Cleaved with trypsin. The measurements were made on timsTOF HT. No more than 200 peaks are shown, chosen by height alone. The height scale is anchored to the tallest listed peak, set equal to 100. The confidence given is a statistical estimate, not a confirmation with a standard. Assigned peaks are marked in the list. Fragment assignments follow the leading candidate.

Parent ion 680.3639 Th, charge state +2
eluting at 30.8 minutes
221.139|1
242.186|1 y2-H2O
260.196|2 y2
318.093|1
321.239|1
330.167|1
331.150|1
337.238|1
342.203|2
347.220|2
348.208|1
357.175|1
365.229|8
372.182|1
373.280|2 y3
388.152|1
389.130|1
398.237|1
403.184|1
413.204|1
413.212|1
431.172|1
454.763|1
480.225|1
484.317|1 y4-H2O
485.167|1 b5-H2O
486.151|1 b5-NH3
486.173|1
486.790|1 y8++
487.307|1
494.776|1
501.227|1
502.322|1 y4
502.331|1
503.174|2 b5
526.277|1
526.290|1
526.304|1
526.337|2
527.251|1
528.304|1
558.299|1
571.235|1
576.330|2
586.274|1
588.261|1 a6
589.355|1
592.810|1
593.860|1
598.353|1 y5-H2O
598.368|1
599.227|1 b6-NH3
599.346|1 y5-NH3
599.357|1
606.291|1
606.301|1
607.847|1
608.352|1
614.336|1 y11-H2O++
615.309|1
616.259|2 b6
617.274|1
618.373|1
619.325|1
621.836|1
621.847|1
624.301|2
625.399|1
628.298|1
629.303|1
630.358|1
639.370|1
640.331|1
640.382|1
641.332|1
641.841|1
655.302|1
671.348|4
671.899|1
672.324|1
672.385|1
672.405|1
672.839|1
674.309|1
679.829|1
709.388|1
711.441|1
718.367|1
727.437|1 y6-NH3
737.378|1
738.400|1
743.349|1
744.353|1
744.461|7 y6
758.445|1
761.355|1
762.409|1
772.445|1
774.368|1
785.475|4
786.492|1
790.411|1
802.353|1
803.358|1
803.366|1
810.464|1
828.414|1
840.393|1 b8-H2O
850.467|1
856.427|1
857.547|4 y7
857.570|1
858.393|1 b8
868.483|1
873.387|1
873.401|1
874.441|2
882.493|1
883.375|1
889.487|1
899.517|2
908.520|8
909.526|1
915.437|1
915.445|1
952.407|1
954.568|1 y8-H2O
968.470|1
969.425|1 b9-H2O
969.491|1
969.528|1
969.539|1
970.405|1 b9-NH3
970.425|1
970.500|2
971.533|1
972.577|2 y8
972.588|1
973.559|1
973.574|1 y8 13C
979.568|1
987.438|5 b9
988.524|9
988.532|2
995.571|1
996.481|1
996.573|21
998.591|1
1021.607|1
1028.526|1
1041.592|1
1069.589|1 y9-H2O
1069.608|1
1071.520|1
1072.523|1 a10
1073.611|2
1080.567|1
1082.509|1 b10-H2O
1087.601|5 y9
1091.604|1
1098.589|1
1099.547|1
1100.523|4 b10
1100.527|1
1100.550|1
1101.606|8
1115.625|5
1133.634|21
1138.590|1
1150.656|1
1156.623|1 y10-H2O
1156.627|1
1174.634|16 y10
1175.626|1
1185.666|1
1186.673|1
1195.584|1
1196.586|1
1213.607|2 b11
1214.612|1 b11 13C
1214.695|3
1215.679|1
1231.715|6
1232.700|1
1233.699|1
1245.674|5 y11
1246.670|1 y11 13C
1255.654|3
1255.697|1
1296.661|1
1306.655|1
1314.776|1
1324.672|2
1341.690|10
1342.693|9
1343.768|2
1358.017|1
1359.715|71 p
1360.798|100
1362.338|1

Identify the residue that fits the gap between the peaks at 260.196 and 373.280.
With a residue mass of 113.084, leucine or isoleucine (L/I) matches the gap of 113.084.

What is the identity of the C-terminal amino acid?
Lysine (K)

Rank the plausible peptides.
NASDDIKNEIIK
Match confidence: secure, 99%